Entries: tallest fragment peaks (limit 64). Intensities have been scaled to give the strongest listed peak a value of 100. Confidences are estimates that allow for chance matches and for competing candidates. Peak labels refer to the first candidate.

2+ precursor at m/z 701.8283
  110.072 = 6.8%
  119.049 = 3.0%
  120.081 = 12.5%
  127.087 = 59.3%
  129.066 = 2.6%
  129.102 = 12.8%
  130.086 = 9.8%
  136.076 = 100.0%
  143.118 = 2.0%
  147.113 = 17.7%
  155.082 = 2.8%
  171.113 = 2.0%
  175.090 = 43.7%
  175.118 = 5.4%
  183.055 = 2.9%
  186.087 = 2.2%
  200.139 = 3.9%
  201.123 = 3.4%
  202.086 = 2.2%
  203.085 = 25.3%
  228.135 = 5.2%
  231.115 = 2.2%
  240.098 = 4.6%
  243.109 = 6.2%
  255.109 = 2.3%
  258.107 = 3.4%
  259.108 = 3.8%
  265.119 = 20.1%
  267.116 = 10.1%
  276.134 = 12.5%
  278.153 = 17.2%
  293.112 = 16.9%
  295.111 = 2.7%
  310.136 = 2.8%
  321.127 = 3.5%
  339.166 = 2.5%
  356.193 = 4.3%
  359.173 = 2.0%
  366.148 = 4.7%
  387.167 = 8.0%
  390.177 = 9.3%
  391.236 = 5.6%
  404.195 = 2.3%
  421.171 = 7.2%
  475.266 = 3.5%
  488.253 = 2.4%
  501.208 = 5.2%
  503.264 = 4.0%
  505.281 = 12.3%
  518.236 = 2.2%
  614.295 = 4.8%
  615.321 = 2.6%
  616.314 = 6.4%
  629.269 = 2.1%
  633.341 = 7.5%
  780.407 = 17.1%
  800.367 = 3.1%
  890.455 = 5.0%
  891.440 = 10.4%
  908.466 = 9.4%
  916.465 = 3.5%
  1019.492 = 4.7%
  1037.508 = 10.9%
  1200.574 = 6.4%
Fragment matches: y1 147.11; y2 278.15; y3 391.24; y4 505.28; y5 633.34; y6 780.41; y7 908.47; y8 1037.51; y9 1200.57; b2 203.09; b3 366.15; y1-H2O 129.10; y1-NH3 130.09; y4-NH3 488.25; y5-NH3 616.31; y7-NH3 891.44; y8-H2O 1019.49; a2 175.09; NI-CO internal 200.14; NI internal 228.14; EQ-H2O internal 240.10; QN internal 243.11; EQ internal 258.11; YE-CO internal 265.12; MY-CO internal 267.12; QF internal 276.13; YE internal 293.11; MY internal 295.11; QNI internal 356.19; NIM internal 359.17; FQN internal 390.18; QFQ internal 404.20; YEQ internal 421.17; FQNI internal 503.26; QFQN internal 518.24; Imm-F 120.08; Imm-Y 136.08
First choice: AMYEQFQNIMK
Probability: 99%
Modified residues: none | Precursor error: -0.0 ppm | Observed mass: 1401.642 Da | Residues whose order the peaks leave open: A1-M2

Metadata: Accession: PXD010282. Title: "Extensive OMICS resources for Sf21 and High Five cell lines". Organisms in this study: Spodoptera frugiperda and Trichoplusia ni. The sample: strain: Sf21; material: cells; extract: tryptic peptides, high pH reversed-phase prefractionated; method: MaxQuant Andromeda peak list, HCD FTMS. Protein cleavage by trypsin. Multiply charged fragments may be listed at their singly charged m/z, since the data were charge-deconvoluted.